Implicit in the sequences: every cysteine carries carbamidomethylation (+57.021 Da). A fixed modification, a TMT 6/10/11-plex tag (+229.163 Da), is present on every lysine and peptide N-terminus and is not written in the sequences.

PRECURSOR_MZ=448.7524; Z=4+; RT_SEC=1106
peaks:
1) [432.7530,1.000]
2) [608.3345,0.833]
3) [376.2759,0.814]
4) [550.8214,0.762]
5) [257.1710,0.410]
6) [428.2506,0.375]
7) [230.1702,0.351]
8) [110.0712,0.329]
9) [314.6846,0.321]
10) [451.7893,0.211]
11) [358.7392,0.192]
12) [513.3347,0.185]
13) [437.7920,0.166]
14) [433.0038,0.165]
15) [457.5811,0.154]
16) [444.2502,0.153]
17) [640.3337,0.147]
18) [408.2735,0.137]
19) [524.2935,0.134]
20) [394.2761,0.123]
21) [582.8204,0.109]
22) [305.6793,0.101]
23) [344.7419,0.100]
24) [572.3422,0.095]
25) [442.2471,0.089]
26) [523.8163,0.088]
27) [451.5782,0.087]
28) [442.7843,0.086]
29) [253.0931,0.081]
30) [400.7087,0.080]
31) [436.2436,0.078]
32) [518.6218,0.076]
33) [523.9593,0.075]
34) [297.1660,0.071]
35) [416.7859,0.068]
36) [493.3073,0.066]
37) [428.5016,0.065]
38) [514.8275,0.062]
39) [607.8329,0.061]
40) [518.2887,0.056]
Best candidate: KEVSM(+15.99)DDHK, probability 0.99
Chemical formula: C68[13C]12H133N16[15N]3O24S
Precursor error: -0.0 ppm
Intensity explained: 55%
Bond coverage: 6 of 8
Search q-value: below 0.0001
Source protein: Sodium/potassium-transporting ATPase subunit alpha (ATP1A1, A0ABI8A2Q4)
Position in protein: 67-75
Organism: Felis catus
Precursor neutral mass: 1790.980 Da
Order not fixed by the main ion series: K1-E2, M5-D6
Assignments: 110.0712 = immonium H, 230.1702 = tag ion, 257.1710 = y2++, 305.6793 = y3-H2O++, 314.6846 = y3++, 358.7392 = b2++, 376.2759 = y1, 408.2735 = b3++, 432.7530 = precursor-CH4SO++++, 433.0038 = precursor-CH4SO++++ M+1, 442.7843 = b4-H2O++, 444.2502 = precursor-H2O++++, 451.7893 = b4++, 513.3347 = y2, 582.8204 = b6++, 640.3337 = b7++

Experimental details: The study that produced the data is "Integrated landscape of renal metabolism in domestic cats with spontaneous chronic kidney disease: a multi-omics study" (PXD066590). The sample was prepared from Felis catus. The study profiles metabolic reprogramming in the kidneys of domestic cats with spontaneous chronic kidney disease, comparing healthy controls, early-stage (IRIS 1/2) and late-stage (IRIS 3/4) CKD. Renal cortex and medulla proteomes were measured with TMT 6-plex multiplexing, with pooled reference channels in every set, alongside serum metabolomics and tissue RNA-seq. Cleaved with trypsin. The data come from Orbitrap Fusion Lumos.